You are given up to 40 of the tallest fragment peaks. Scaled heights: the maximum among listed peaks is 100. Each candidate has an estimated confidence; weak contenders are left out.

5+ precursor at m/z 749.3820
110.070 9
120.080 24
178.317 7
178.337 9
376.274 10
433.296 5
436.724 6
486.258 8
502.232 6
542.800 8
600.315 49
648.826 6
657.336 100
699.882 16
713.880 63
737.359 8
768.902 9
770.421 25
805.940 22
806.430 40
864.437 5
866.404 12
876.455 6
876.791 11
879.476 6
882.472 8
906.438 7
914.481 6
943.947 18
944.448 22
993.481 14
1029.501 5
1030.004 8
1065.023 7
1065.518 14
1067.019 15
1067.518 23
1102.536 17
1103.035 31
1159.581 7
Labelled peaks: 110.070 = immonium H, 120.080 = immonium F, 436.724 = b5(2+), 486.258 = b6(2+), 502.232 = y8(2+), 542.800 = b7(2+), 600.315 = b8(2+), 648.826 = b9-NH3(2+), 657.336 = b9(2+), 713.880 = b10(2+), 737.359 = y6, 770.421 = b11(2+), 805.940 = b12(2+), 866.404 = y7, 876.455 = b20(3+), 876.791 = b20(3+) isotope, 879.476 = b13(2+), 943.947 = y15(2+), 944.448 = y15(2+) isotope, 993.481 = y16(2+), 1067.019 = y17(2+), 1067.518 = y17(2+) isotope, 1102.536 = y18(2+), 1103.035 = y18(2+) isotope
Best hit: [+229.1629]-QNRDEVLDNLLAFVC[+57.0215]DIRPEIHENYRIN[+0.9840]G 0.70; [+229.1629]-QNRDEVLDNLLAFVC[+57.0215]DIRPEIHENYR[+0.9840]ING 0.15; [+229.1629]-QNRDEVLDNLLAFVC[+57.0215]DIRPEIHEN[+0.9840]YRING 0.05
Localization is not certain.
Protein: V-type proton ATPase subunit G 1 (ATP6V1G1, O75348); Species: Homo sapiens

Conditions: Sampled organism(s): Homo sapiens. Conditions of this sample: material: cultured cells. Proteolysis: trypsin. Spectra were acquired by HCD fragmentation; the instrument was Orbitrap Fusion Lumos.